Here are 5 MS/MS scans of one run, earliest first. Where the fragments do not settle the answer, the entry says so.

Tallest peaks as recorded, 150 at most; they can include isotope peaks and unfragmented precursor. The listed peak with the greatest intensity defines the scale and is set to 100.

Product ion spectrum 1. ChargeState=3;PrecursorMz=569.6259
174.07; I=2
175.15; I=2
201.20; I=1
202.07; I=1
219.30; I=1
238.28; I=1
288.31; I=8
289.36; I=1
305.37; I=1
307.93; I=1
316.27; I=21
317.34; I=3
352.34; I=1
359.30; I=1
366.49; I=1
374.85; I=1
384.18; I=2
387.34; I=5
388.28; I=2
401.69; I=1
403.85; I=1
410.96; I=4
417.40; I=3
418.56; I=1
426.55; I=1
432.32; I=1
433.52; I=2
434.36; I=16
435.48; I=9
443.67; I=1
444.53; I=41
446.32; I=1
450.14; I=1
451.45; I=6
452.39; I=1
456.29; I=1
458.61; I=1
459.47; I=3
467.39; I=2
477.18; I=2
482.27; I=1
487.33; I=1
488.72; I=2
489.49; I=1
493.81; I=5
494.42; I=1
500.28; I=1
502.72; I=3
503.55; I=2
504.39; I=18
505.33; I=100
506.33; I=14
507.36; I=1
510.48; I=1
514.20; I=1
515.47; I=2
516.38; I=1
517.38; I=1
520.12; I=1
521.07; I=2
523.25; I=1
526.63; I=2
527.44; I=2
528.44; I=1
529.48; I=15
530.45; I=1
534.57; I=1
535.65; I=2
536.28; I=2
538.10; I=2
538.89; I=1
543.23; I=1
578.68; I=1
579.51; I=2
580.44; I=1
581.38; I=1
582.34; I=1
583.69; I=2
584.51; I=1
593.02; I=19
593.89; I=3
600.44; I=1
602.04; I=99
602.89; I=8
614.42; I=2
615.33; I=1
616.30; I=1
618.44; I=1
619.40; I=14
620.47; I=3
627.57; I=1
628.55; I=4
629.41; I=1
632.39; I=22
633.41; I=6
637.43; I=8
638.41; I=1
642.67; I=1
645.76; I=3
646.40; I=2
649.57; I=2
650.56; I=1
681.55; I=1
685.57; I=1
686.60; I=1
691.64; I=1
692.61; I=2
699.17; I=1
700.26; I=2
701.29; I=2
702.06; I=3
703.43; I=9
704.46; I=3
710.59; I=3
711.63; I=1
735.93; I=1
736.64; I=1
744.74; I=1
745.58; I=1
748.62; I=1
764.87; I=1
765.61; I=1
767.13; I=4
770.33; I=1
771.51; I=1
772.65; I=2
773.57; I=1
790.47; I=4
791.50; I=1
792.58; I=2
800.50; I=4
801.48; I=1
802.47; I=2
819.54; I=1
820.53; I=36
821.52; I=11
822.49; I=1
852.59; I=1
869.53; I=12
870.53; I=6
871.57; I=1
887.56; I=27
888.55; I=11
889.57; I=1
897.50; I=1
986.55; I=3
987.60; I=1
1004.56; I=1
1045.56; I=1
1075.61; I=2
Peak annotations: 288.31: y2, 417.40: y3, 418.56: y3 M+1, 434.36: b1, 444.53: y8(2+), 493.81: b6-H2O(2+), 504.39: y4, 505.33: b2, 506.33: b2 M+1, 529.48: b7-H2O(2+), 593.02: y10-H2O(2+), 602.04: y10(2+), 632.39: y5, 633.41: y5 M+1, 703.43: y6, 704.46: y6 M+1, 710.59: b10(2+), 767.13: b11(2+), 790.47: y7, 791.50: y7 M+1, 820.53: b4, 821.52: b4 M+1, 869.53: y8-H2O, 887.56: y8, 888.55: y8 M+1, 986.55: b6-H2O, 987.60: b6-H2O M+1
Best candidate: [iTRAQ8plex]-EAPW[Dioxidation]PSAQSEIR
Match probability: 85%
PTMs: an iTRAQ 8-plex tag on the N-terminus and dioxidation on W4; Calculated mass: 1705.8578 Da; Precursor mass error: -1.1 ppm; Explained intensity: 68%; Stretches of unproven order: P3-W4

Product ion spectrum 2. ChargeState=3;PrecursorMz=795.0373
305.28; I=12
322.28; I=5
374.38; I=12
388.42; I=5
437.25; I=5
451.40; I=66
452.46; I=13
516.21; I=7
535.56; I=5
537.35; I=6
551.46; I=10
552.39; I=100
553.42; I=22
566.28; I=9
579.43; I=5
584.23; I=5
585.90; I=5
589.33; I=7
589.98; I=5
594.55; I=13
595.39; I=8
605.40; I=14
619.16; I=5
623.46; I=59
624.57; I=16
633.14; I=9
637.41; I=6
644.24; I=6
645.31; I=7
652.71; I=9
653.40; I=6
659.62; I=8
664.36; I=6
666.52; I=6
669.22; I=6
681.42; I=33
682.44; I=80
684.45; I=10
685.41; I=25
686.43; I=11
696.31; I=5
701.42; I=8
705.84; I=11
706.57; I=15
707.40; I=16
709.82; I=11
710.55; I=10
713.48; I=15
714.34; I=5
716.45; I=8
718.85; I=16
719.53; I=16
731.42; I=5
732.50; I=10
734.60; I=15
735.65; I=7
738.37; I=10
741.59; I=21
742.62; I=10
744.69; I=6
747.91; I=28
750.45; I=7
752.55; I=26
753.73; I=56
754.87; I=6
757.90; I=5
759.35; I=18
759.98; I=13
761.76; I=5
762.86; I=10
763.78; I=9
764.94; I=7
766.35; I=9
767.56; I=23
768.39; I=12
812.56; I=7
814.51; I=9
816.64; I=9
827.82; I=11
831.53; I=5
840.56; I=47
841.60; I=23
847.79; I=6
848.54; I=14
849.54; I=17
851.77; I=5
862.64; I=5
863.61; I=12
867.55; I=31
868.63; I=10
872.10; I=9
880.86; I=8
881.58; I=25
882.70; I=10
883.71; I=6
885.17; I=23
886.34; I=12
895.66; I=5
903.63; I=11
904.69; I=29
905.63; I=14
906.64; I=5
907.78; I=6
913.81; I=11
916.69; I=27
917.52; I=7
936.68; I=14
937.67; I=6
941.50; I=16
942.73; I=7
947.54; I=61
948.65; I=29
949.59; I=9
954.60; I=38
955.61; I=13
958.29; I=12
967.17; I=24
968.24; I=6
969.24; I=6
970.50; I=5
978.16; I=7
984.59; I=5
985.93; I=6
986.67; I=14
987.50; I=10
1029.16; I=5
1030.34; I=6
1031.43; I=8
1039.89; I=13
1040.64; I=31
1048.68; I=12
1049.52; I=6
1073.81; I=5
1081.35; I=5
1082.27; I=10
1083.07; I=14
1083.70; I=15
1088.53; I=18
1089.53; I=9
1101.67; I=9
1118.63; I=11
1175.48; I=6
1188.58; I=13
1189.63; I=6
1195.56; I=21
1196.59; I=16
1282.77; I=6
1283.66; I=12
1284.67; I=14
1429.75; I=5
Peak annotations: none
Best candidate: no reliable match

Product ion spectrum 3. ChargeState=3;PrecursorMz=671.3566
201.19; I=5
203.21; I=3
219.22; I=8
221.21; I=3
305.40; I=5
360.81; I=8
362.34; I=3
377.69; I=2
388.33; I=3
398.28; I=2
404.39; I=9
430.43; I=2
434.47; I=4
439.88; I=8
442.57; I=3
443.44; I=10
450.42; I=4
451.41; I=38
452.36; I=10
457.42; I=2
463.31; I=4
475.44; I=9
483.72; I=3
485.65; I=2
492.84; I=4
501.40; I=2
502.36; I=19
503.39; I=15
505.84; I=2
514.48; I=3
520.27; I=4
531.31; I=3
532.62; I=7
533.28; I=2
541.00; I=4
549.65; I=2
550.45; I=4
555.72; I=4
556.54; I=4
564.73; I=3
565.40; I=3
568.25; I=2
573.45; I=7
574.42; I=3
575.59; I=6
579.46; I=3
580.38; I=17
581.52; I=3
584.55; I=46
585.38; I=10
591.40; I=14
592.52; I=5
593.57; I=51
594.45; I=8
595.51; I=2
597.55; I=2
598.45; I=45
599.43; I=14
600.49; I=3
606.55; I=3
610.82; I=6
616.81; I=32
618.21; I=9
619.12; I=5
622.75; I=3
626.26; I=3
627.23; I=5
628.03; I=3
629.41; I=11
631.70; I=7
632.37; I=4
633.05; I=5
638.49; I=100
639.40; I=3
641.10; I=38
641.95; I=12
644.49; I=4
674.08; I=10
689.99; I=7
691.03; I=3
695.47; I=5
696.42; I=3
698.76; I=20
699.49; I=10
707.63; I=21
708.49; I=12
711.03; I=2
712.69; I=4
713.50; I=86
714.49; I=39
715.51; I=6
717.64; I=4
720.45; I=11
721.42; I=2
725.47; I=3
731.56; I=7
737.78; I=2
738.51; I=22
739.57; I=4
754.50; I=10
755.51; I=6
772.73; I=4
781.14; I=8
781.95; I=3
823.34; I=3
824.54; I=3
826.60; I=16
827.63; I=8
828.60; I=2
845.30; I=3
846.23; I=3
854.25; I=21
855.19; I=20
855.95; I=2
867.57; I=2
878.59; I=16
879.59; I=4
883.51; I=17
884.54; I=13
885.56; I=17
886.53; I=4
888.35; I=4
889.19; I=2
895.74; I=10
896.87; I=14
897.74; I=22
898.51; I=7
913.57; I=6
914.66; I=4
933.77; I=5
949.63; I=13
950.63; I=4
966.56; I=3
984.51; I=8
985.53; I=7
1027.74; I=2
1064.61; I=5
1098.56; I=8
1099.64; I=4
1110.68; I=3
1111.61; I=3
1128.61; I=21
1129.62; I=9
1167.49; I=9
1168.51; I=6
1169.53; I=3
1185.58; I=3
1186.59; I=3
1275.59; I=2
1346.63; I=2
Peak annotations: 362.34: b1, 451.41: y1, 452.36: y1 M+1, 463.31: b2, 580.38: y2-H2O, 584.55: b8-H2O(2+), 591.40: b3, 592.52: b3 M+1, 593.57: b8(2+), 598.45: y2, 599.43: y2 M+1, 629.41: y8(2+), 641.10: b9-H2O(2+), 695.47: y3-H2O, 707.63: b10(2+), 713.50: y3, 714.49: y3 M+1, 754.50: b4, 755.51: b4 M+1, 781.14: b11(2+), 826.60: y4, 827.63: y4 M+1, 883.51: b5, 913.57: y5, 914.66: y5 M+1, 984.51: b6, 1098.56: b7, 1099.64: b7 M+1, 1128.61: y7, 1129.62: y7 M+1, 1185.58: b8, 1186.59: b8 M+1
Best candidate: [iTRAQ8plex]-GTQYETNSLDFK[iTRAQ8plex] selected as M+1
Match probability: 99%
PTMs: an iTRAQ 8-plex tag on the N-terminus and an iTRAQ 8-plex tag on K12; Calculated mass: 2010.0519 Da; Explained intensity: 42%; Stretches of unproven order: none

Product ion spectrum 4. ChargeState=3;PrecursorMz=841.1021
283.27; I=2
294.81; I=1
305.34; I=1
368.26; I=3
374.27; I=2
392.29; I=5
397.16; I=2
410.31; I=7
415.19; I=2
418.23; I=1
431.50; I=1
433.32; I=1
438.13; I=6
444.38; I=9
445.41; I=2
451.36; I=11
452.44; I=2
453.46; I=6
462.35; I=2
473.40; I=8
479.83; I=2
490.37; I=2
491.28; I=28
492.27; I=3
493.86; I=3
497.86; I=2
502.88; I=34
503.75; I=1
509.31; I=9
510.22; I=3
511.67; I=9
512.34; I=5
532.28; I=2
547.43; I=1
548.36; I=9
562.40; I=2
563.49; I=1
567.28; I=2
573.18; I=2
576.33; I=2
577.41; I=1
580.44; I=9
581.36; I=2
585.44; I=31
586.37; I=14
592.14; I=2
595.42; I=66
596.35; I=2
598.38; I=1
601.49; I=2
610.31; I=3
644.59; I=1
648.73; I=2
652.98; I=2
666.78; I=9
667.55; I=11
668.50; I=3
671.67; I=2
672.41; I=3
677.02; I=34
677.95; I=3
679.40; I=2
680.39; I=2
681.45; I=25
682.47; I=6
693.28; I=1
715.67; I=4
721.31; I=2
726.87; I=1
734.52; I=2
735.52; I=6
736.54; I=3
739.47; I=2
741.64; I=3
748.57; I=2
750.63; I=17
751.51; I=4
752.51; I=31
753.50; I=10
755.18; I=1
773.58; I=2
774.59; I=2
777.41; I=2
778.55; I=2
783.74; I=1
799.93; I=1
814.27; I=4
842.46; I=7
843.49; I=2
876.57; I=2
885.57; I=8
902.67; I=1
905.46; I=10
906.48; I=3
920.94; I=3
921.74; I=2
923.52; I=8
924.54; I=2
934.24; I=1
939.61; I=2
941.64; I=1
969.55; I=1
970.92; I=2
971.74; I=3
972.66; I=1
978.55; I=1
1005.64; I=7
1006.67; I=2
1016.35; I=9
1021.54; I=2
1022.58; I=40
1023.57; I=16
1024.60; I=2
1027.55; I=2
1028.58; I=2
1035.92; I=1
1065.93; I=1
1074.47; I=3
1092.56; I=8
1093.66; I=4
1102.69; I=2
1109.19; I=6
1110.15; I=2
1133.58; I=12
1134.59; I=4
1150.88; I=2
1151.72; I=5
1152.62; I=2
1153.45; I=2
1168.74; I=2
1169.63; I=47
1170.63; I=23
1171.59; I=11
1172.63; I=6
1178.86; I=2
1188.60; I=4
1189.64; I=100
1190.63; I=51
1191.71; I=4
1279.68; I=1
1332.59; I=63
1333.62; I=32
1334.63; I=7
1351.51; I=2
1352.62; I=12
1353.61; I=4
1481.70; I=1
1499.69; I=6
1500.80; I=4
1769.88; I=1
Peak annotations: none
Best candidate: none found

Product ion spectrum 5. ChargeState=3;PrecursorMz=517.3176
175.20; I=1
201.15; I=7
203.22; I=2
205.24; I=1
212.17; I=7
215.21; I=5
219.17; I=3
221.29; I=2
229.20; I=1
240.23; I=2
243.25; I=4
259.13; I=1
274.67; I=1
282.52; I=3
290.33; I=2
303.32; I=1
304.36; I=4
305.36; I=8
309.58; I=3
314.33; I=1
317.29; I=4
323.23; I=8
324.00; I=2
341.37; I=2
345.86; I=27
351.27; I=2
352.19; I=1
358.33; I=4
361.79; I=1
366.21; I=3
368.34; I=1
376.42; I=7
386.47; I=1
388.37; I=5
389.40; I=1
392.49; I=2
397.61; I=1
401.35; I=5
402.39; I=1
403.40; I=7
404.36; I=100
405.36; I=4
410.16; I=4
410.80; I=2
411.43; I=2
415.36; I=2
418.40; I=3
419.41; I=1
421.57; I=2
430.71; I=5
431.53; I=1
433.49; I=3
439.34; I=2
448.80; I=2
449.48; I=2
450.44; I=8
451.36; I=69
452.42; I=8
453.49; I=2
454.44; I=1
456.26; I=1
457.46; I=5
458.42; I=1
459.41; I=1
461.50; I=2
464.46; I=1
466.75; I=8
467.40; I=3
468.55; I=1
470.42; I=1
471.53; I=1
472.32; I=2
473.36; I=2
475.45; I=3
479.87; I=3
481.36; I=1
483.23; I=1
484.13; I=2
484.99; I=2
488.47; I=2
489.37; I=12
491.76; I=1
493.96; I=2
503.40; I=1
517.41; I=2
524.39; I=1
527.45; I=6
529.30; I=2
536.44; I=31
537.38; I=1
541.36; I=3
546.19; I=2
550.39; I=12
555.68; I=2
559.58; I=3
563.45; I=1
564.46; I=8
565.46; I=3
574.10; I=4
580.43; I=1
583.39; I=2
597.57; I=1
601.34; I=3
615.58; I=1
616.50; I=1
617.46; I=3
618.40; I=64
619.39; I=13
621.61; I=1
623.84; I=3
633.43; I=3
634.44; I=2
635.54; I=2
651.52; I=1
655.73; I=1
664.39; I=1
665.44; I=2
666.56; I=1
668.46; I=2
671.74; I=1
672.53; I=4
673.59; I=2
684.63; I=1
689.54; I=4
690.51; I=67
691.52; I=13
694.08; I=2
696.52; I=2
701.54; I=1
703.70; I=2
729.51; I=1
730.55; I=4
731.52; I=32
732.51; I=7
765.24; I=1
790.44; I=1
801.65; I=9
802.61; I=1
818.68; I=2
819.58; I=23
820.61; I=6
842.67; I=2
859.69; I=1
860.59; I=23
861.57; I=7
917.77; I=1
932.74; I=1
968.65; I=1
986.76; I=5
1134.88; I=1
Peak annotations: 345.86: y4(2+), 376.42: a1, 404.36: b1, 405.36: b1 M+1, 451.36: y1, 452.42: y1 M+1, 475.45: a2, 550.39: b8(2+), 564.46: y2, 565.46: y2 M+1, 618.40: b3, 619.39: b3 M+1, 633.43: y3, 634.44: y3 M+1, 672.53: y4-H2O, 673.59: y4-H2O M+1, 690.51: y4, 691.52: y4 M+1, 731.52: b4, 732.51: b4 M+1, 819.58: y5, 820.61: y5 M+1, 860.59: b5, 861.57: b5 M+1
Best candidate: [iTRAQ8plex]-VVDLEGS[Dehydrated]LK[iTRAQ8plex]
Match probability: 85%
PTMs: an iTRAQ 8-plex tag on the N-terminus, dehydration on S7 and an iTRAQ 8-plex tag on K9; Calculated mass: 1548.9337 Da; Precursor mass error: -1.7 ppm; Explained intensity: 60%; Stretches of unproven order: V2-D3

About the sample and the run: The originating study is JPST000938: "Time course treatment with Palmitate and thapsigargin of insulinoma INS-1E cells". Sampled organism(s): Rattus rattus. Conditions of this sample: material: INS-1E insulinoma cells; strain: INS-1E. Protease for the digest: trypsin. MS2 spectra: CID, acquired on LTQ Orbitrap Velos. Fragment masses are of low resolution, good to about 0.5 m/z.